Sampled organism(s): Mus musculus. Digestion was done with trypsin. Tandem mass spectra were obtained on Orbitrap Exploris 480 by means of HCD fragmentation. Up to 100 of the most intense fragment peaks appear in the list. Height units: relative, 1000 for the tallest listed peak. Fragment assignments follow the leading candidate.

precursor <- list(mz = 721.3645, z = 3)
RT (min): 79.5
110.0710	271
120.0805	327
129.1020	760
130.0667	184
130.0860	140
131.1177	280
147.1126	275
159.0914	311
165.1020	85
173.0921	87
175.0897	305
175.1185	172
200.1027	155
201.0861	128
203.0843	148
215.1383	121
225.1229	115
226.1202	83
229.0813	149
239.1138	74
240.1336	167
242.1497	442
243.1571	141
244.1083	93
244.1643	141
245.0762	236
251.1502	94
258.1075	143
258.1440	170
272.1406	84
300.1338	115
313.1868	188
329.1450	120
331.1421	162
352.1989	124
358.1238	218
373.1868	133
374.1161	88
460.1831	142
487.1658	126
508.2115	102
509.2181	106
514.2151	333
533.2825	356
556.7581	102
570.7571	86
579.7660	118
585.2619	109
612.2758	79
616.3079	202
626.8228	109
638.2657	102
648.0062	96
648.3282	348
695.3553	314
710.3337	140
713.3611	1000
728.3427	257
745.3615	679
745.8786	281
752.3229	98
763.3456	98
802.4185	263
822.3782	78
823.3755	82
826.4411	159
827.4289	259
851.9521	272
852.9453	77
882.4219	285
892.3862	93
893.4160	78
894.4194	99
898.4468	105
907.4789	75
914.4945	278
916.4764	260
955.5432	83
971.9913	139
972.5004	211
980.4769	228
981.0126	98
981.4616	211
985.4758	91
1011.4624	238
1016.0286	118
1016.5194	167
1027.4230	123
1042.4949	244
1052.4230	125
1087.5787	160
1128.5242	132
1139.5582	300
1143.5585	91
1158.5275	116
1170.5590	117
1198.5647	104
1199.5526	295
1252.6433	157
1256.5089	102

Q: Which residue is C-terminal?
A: Arginine, R.

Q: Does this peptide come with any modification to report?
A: None to report.

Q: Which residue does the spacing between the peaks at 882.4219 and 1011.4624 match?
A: The spacing comes out at 129.0405. That corresponds to glutamate (E), residue mass 129.0426.

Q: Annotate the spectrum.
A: y1 at 175.1185, y4 at 533.2825, y6 at 745.3615, y6^2 at 373.1868, y7 at 882.4219, y8 at 1011.4624, y9 at 1139.5582, y10 at 1252.6433, y10^2 at 626.8228, y11^2 at 695.3553, y12^2 at 745.8786, y13^2 at 802.4185, y14^2 at 851.9521, y15^2 at 916.4764, y17^2 at 1016.0286, b2 at 203.0843, b3 at 331.1421, b4 at 460.1831, y6-NH3 at 728.3427, y15-H2O^2 at 907.4789, y16-NH3^2 at 971.9913, b8-NH3 at 893.4160, b17-H2O^2 at 985.4758, a2 at 175.0897, internal-AQE at 329.1450, internal-LTH at 352.1989, Imm-H at 110.0710, Imm-W at 159.0914, y16-NH3^2 13C at 972.5004

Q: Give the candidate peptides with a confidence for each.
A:
- MAQEVLTHLKEHPDAWTR - 0.99
Further peaks fit a co-eluting peptide: WGFC[Carbamidomethyl]ETEEDAAK, charge 2, m/z 721.80; its peaks: y1 at 147.1126, b2 at 244.1083, y7 at 763.3456, y8 at 892.3862, y9 at 1052.4230, y11 at 1256.5089